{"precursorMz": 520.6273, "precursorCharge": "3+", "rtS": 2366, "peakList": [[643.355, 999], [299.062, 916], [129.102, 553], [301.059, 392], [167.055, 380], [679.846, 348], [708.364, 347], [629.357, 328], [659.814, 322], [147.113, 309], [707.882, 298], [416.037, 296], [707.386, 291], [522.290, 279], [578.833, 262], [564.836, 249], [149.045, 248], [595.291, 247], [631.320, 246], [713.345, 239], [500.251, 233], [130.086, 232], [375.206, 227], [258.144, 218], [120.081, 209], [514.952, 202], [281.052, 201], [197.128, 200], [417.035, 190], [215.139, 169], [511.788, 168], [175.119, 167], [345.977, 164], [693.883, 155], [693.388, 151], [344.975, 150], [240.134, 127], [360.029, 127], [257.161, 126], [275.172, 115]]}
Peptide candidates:
  RSAWRVISSIEQK (fairly high, 90%)
Theoretical neutral mass: 1558.8580 Da | Explained intensity: 38% | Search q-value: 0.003 | Species: Mus musculus | Observed mass: 1558.860 Da | Stretches of unproven order: R1-S9
Matched peaks:
129.102 → y_1-H2O
130.086 → y_1-NH3
147.113 → y_1
257.161 → y_2-H2O
258.144 → y_2-NH3
275.172 → y_2
514.952 → precursor-NH3 3+
522.290 → b_9 2+
578.833 → b_10 2+
643.355 → b_11 2+
693.388 → y_12-H2O 2+
693.883 → y_12-H2O 2+ isotope
707.386 → b_12 2+
707.882 → b_12 2+ isotope

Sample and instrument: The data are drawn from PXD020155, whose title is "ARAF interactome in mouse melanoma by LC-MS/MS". Species: Mus musculus. Recorded for this sample: strain: NRAS-mutated mouse melanoma cells; material: cultured melanoma cells; medium: HAM F-12 with 10% fetal bovine serum; extract: anti-ARAF immunoprecipitation, on-bead tryptic digest. Digested with trypsin. Instrument: Q Exactive HF-X (fragmentation by HCD).